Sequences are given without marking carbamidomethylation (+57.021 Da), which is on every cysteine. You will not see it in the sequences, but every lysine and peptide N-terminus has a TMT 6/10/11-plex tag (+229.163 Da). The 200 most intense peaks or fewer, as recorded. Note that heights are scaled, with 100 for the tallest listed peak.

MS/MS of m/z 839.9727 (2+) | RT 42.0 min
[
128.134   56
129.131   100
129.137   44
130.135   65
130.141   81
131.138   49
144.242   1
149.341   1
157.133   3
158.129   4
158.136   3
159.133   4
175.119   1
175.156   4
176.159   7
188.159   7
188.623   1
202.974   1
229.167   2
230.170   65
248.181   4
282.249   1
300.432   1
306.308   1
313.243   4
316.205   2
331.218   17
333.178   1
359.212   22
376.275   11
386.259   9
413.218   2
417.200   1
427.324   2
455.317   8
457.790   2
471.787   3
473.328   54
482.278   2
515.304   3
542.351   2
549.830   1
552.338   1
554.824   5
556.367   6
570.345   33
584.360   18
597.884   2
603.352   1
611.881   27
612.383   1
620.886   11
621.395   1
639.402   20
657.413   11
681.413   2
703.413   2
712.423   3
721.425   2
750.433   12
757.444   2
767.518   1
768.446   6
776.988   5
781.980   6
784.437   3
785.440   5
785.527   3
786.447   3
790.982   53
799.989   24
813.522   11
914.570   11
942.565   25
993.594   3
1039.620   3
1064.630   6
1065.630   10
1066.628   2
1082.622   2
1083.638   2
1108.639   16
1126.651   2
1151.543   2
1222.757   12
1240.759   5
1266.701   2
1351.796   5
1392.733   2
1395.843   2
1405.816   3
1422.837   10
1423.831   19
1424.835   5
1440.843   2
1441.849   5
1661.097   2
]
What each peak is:
376.275 y1
473.328 y2
359.212 b1
813.522 b3
942.565 b4
471.787 b4^2+
1039.620 b5
455.317 y2-H2O
542.351 y3-H3PO4
639.402 y4-H3PO4
768.446 y5-H3PO4
1222.757 y7-H3PO4
611.881 y7-H3PO4^2+
1108.639 b6-H3PO4
554.824 b6-H3PO4^2+
603.352 b7-H3PO4^2+
331.218 a1
785.527 a3
914.570 a4
790.982 precursor-H3PO4^2+
584.360 int. PKE
681.413 int. PKEP
230.170 tag ion
128.134 reporter
129.131 reporter
129.137 reporter
130.135 reporter
130.141 reporter
131.138 reporter
612.383 y7-H3PO4^2+ iso1
Rank 1: EPKEPS(+79.97)PK [99%]
Modified residues: phosphorylation on S6 | Formula: C64[13C]12H127N13[15N]3O23P | Mass error: -0.2 ppm | Bonds covered: 6 of 7 | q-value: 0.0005 | Precursor neutral mass: 1677.931 Da | Residues the ladder does not order: P2-K3

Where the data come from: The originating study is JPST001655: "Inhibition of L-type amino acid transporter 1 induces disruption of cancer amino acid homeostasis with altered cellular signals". Organism of origin: Homo sapiens. Experimental condition: material: biliary tract cancer cells; strain: KKU-213; time: 30 min; extract: Fe(III)-IMAC phosphopeptide enrichment. Proteins were digested with trypsin. Data were collected on Q Exactive.